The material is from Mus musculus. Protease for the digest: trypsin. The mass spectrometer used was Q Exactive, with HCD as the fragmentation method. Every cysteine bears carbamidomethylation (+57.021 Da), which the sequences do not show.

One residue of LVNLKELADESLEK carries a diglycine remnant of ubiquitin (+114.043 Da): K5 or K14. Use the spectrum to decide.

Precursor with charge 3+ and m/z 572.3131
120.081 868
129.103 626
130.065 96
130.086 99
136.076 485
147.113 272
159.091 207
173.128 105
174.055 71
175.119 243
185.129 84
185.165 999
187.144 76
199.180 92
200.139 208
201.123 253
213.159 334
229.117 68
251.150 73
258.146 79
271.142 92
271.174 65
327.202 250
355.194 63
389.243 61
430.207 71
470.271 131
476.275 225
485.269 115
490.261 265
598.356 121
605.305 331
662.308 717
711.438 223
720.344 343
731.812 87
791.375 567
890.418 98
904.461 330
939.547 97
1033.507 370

LVNLK[GG]ELADESLEK, with K5 as the site. The fragment evidence, y6 at 720.344, y7 at 791.375 and y9 at 1033.507, agrees with K5 but not with K14.

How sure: 99%
Ions assigned: 147.113 [y1 +K]; 389.243 [y3 +LE]; 476.275 [y4 +S]; 605.305 [y5 +E]; 720.344 [y6 +D]; 791.375 [y7 +A]; 904.461 [y8 +L]; 1033.507 [y9 +E]; 213.159 [b2 +LV]; 327.202 [b3 +N]; 129.103 [y1-H2O]; 130.086 [y1-NH3]; 258.146 [y2-H2O]; 185.165 [a2]; 173.128 [int. SL-CO]; 185.129 [int. LA]; 201.123 [int. SL]; 470.271 [int. NLK[GG]]; 485.269 [int. LK[GG]E]; 598.356 [int. LK[GG]EL]